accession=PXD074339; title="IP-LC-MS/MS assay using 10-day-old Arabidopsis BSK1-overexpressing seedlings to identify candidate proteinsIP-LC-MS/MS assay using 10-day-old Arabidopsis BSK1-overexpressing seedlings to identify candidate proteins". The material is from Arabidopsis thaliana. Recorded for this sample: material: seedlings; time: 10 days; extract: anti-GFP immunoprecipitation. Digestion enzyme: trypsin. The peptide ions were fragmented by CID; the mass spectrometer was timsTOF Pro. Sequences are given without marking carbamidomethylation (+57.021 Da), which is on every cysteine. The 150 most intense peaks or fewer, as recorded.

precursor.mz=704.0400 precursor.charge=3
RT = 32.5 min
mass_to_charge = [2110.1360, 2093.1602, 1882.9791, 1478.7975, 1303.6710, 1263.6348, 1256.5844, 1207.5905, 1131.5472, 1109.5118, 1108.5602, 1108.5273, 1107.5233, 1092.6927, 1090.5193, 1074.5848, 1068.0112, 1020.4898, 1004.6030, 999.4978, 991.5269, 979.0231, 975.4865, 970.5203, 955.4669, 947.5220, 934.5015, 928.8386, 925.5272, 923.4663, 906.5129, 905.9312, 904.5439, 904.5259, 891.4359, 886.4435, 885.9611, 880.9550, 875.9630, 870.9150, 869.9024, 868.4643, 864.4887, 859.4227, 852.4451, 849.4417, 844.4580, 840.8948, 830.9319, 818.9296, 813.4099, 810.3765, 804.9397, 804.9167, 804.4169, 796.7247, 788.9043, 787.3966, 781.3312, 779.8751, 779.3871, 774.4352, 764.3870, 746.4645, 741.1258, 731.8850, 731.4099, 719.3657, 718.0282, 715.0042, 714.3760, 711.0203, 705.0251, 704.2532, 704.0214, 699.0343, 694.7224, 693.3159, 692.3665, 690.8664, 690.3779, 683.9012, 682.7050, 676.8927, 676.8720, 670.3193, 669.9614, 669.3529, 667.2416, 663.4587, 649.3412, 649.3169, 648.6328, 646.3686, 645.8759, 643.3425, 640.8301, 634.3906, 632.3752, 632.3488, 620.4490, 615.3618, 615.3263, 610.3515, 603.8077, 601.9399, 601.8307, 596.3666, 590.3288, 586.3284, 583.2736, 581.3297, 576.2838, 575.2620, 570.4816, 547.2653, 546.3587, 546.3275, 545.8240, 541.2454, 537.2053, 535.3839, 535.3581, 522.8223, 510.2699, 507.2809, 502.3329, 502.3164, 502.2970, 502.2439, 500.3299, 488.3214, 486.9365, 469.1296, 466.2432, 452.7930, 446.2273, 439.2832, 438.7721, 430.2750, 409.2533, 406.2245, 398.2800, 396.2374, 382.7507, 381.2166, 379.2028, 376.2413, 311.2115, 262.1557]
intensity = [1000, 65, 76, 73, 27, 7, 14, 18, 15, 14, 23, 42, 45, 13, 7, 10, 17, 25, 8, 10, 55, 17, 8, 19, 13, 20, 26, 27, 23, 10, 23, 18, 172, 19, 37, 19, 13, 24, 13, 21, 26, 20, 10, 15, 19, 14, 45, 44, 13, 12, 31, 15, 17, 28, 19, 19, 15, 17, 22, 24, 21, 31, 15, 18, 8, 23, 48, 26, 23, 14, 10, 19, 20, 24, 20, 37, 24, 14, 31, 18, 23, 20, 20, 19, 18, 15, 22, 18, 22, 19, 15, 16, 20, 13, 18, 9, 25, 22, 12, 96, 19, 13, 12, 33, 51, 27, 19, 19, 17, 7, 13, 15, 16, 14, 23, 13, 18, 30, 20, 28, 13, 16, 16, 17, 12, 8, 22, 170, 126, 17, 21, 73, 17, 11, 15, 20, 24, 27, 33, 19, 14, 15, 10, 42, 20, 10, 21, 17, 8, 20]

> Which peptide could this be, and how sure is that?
{"KVLGHQQLVSECVEQLSR": "almost certain, 99%"}

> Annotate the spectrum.
262.1557 [y2], 632.3488 [y5], 731.4099 [y6], 891.4359 [y7], 446.2273 [y7^2+], 1020.4898 [y8], 1107.5233 [y9], 603.8077 [y10^2+], 1882.9791 [y16], 991.5269 [y17^2+], 398.2800 [b4], 396.2374 [b7^2+], 904.5439 [b8], 502.2970 [b9^2+], 545.8240 [b10^2+], 610.3515 [b11^2+], 690.3779 [b12^2+], 1478.7975 [b13], 804.4169 [b14^2+], 868.4643 [b15^2+], 615.3263 [y5-NH3], 714.3760 [y6-NH3], 502.2439 [y8-NH3^2+], 779.3871 [y13-H2O^2+], 779.8751 [y13-NH3^2+], 646.3686 [b6-NH3], 774.4352 [b7-NH3], 601.8307 [b11-NH3^2+], 2110.1360 [precursor], 804.9167 [b14^2+ iso1], 1108.5273 [y9 iso1]

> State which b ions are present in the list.
b4, b7, b8, b9, b10, b11, b12, b13, b14 and b15.

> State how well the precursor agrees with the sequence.
We calculate m/z 704.0406, so the error is -0.9 ppm.

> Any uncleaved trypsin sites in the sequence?
It contains 1, located after K1.

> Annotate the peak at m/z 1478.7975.
Ion b13 is the peak at m/z 1478.7975: the first 13 residues (KVLGHQQLVSECV), charge 1+.